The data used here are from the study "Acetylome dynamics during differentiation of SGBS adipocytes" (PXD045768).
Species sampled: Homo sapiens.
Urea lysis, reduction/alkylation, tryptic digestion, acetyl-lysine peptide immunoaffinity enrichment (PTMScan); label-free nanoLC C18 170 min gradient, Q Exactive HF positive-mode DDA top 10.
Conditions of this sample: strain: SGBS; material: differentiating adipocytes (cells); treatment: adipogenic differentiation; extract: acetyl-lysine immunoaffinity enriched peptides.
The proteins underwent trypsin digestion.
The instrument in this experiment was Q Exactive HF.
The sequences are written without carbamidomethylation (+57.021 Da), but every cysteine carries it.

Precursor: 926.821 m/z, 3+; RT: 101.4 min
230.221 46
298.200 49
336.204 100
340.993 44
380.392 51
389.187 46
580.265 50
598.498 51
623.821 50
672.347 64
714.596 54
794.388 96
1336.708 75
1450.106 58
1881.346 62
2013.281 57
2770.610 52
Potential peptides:
  VVHLLNDQHMGVVTAAVSLITCLCK - 0.60
Annotated peaks:
y4	580.265
y6	794.388
y12	1336.708
b3	336.204
b12++	672.347
y6-NH3++	389.187